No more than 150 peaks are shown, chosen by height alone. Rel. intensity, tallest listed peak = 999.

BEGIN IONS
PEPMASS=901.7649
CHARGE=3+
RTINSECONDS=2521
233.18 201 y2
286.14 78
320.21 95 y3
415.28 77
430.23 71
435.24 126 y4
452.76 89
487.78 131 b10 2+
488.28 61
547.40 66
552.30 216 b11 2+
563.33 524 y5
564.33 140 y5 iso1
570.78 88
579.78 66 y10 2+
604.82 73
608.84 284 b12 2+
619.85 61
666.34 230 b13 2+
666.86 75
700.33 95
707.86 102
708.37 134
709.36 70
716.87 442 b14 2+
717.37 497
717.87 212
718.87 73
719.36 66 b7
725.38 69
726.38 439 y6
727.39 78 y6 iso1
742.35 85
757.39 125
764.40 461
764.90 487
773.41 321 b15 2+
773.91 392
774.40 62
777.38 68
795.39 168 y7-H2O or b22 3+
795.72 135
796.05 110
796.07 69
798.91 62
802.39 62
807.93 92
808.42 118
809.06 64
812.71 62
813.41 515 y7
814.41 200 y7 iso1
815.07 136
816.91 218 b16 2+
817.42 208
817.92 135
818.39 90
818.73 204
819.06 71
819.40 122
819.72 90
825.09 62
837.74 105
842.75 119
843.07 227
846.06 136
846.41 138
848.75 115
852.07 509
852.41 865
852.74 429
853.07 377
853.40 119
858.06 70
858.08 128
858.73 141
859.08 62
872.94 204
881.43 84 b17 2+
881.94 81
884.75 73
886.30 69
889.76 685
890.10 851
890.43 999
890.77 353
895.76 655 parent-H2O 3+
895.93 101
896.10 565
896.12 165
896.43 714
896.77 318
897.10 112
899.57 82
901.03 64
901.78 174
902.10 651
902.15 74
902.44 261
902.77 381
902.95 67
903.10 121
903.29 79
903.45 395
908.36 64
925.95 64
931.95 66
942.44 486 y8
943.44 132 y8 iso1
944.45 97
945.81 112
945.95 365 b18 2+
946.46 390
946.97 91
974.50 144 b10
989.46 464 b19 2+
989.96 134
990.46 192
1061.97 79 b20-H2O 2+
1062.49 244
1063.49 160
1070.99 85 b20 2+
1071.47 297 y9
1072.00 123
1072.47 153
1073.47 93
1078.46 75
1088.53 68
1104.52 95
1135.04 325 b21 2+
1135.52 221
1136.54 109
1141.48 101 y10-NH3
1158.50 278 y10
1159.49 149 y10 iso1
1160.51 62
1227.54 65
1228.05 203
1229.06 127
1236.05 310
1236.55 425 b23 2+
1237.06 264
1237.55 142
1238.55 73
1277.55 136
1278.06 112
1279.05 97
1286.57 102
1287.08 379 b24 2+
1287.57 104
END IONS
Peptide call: AKAAFDDAIAELDTLSEESYKDSTL
Confidence in the match: almost certain, 99%
PTMs: none; Monoisotopic mass: 2702.2811 Da; Precursor error: -3.0 ppm; Cleavages seen: 16 of 24; From protein: 14-3-3 protein epsilon (YWHAE, P62258); Precursor neutral mass: 2702.273 Da; Stretches of unproven order: A1-D7, A8-A10

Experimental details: The sample was taken from Homo sapiens. Proteogenomic atlas of the healthy human neural retina, combining long-read RNA sequencing, whole-genome sequencing and shotgun proteomics to find novel transcript and protein isoforms. Neural retina from three donors without visual impairment was digested with several proteases to maximise coverage and searched against a custom database of predicted novel open reading frames. Sample details: material: neural retina; clinical group: healthy (no visual impairment). Digestion enzyme: chymotrypsin. Instrument | timsTOF Pro 2. MS2 resolution: low (0.5 m/z tolerance).